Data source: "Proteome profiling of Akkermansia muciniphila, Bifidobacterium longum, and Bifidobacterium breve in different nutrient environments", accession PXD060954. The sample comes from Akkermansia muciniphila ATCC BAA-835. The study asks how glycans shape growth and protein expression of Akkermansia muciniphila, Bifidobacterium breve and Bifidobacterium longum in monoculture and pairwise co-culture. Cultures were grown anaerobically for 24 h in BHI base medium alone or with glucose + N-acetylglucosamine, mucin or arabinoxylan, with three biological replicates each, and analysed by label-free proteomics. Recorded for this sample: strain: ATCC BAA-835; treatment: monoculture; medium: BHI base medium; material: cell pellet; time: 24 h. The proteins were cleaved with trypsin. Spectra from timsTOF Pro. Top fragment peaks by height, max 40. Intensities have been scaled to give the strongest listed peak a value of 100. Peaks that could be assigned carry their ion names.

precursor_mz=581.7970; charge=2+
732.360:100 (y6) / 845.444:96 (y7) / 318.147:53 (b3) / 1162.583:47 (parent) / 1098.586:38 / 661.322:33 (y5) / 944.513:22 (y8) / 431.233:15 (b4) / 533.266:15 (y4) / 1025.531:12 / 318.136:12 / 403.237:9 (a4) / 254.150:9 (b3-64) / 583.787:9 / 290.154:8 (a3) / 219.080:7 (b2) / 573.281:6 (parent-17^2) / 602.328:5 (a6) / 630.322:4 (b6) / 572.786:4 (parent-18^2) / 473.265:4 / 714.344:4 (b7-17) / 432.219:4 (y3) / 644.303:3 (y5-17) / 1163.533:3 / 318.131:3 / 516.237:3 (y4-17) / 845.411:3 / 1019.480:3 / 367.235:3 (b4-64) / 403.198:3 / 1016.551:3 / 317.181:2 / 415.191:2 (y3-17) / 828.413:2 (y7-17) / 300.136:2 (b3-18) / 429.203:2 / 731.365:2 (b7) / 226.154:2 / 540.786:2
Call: M[+15.9949]AVIAQTQER (99%)
Modified residues: oxidation on M1 | Calculated monoisotopic mass: 1161.5812 Da | Bonds covered: 6 of 9 | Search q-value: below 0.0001 | Protein: Tetratricopeptide TPR_2 repeat protein (Amuc_0544, B2UP12) | Protein positions: 764-773 | Species: Akkermansia muciniphila | Precursor neutral mass: 1161.579 Da